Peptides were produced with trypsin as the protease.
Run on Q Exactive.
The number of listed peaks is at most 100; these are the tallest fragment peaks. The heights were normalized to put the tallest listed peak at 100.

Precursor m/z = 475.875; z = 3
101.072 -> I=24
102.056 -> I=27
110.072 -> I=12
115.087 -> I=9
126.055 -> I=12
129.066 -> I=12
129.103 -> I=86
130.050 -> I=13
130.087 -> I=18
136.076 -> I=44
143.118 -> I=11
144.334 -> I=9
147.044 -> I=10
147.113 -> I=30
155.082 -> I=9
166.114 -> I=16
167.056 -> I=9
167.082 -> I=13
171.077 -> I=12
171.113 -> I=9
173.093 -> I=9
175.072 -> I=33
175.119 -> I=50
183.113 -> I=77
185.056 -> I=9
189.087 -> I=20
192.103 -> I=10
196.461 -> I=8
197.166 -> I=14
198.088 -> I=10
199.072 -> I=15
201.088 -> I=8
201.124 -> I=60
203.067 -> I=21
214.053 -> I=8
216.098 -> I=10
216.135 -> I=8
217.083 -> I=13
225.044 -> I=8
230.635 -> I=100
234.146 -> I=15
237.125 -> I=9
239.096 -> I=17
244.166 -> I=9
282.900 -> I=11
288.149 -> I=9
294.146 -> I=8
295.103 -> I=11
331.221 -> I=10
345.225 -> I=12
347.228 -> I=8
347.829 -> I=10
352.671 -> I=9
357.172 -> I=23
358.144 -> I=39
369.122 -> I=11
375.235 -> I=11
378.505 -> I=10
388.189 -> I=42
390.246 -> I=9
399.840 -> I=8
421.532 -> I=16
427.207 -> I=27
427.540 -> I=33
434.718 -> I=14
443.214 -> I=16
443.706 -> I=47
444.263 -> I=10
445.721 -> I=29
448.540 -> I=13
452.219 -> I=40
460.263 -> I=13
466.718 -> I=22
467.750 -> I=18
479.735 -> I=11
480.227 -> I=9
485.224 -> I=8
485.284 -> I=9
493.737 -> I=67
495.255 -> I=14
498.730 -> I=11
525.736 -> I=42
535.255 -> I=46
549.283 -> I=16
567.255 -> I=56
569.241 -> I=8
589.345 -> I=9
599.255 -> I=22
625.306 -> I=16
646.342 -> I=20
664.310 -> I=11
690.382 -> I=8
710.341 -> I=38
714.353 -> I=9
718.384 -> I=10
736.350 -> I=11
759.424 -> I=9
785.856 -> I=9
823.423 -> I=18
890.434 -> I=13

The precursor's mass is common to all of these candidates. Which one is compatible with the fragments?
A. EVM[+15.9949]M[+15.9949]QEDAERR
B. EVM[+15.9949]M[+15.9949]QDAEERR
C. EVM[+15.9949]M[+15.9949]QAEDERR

Chosen: C (EVM[+15.9949]M[+15.9949]QAEDERR). How many b and y ions does each candidate match? 9 for A, 9 for B and 11 for C.

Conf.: 99%
Explained peaks: 175.12 y1; 331.22 y2; 166.11 y2(2+); 460.26 y3; 230.64 y3(2+); 288.15 y4(2+); 352.67 y5(2+); 388.19 y6(2+); 452.22 y7(2+); 525.74 y8(2+); 599.26 y9(2+); 399.84 y9(3+); 443.21 y7-H2O(2+); 443.71 y7-NH3(2+); 493.74 y8-CH4SO(2+); 567.26 y9-CH4SO(2+); 358.14 b3-H2O; 102.06 a1; 201.12 a2; 101.07 imm. Q
Probably co-isolated: KITM[+15.9949]DISK/2 at m/z 476.26, with 147.11 y1; 234.15 y2; 347.23 y3; 710.34 y6; 718.38 b6; 823.42 y7